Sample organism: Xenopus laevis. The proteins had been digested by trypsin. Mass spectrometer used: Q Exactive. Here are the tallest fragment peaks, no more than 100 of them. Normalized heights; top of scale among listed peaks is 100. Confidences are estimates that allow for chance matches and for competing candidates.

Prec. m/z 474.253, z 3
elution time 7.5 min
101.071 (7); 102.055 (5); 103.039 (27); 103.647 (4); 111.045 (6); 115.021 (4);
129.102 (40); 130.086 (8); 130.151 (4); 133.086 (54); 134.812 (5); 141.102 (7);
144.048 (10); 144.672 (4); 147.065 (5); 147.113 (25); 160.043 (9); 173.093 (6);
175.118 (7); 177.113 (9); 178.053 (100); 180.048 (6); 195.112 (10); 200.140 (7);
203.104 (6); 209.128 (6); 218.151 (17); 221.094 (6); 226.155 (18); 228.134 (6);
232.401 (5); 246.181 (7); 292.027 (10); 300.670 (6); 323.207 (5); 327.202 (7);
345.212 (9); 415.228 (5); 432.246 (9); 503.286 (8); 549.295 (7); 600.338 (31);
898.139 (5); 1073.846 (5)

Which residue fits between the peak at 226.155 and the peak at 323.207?
The spacing comes out at 97.052. That corresponds to proline (P), residue mass 97.053.

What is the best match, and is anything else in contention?
#1 KPPPEQGSPASPTK (99%)

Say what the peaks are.
101.071 imm(Q) | 102.055 imm(E) | 129.102 y1-H2O | 130.086 y1-NH3 | 147.113 y1 | 209.128 b2-NH3 | 226.155 b2 | 300.670 y6++ | 323.207 b3 | 327.202 y3-H2O | 345.212 y3 | 432.246 y4 | 503.286 y5 | 600.338 y6

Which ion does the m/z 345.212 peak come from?
At m/z 345.212: y3, corresponding to the last 3 residues (PTK), charge 1+.